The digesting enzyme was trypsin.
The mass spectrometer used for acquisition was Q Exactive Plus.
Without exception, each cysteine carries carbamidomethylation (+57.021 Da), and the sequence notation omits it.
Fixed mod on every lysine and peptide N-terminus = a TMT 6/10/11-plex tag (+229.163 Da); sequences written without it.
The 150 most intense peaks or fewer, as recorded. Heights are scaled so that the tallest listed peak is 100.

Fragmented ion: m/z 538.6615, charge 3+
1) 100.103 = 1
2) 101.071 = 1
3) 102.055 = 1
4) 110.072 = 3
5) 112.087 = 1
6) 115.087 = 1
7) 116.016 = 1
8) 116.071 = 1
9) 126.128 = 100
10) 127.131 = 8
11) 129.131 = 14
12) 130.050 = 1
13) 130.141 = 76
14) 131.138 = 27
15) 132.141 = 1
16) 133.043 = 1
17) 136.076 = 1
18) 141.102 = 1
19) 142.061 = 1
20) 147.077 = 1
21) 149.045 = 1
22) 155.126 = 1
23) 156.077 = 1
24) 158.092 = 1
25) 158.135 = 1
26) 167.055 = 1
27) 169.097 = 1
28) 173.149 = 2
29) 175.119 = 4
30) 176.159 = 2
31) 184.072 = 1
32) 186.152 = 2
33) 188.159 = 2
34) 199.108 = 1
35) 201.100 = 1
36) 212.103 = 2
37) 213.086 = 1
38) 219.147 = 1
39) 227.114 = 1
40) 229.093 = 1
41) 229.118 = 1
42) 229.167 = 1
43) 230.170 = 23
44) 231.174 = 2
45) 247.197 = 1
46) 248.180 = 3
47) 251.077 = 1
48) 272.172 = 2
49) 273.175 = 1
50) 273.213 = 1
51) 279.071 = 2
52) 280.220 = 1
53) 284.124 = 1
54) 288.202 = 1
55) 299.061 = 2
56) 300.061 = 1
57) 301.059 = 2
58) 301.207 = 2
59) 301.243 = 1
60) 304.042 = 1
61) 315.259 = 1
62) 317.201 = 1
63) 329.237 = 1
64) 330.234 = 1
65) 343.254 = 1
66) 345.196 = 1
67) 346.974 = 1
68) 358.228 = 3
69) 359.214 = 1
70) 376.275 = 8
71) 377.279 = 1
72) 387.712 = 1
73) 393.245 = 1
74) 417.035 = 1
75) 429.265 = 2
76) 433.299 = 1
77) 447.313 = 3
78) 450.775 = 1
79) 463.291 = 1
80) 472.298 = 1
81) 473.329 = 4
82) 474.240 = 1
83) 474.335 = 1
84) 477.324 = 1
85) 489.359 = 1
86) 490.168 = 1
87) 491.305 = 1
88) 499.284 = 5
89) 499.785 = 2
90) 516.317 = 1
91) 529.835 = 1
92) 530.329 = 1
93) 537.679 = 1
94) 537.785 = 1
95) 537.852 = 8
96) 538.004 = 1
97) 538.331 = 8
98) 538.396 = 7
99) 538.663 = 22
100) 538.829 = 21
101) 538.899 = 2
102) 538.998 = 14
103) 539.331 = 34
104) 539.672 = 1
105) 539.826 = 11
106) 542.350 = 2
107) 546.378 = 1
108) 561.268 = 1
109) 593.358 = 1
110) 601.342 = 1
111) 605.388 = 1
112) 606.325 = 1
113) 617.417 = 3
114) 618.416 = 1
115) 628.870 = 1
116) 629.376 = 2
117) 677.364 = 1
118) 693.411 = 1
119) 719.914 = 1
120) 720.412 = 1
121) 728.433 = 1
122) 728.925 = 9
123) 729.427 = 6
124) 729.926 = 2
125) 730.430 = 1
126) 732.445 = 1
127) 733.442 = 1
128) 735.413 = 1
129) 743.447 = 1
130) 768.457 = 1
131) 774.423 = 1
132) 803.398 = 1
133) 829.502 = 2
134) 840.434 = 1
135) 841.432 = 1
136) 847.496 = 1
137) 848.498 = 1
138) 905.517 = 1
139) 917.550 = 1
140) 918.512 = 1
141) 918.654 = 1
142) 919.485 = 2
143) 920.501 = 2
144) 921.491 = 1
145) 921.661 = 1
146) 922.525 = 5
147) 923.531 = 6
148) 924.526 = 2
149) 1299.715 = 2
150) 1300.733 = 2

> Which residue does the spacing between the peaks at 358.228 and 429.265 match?
The spacing comes out at 71.037. That corresponds to alanine (A), residue mass 71.037.

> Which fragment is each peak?
376.275 is y1; 447.313 is y2; 546.378 is y3; 617.417 is y4; 732.445 is y5; 829.502 is y6; 593.358 is y9++; 358.228 is b1; 429.265 is b2; 542.350 is b3; 629.376 is b4; 393.245 is b5++; 499.284 is b7++; 768.457 is b5-NH3; 330.234 is a1; 538.663 is prec+++; 101.071 is Q immonium; 112.087 is R-NH3 immonium; 230.170 is intact tag; 126.128 is reporter ion; 127.131 is reporter ion; 129.131 is reporter ion; 130.141 is reporter ion; 131.138 is reporter ion; 132.141 is reporter ion iso1; 231.174 is intact tag iso1; 377.279 is y1 iso1; 499.785 is b7++ iso1; 538.998 is prec+++ iso1; 618.416 is y4 iso1

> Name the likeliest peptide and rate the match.
QAISRPDAVAK
Estimated confidence: firm
Other candidates: none

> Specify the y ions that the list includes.
y1, y2, y3, y4, y5, y6 and y9.

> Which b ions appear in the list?
b1, b2, b3, b4, b5 and b7.

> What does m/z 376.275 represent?
The identity of the m/z 376.275 peak is y1: the last residue (K), charge 1+.

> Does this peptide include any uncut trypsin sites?
Zero.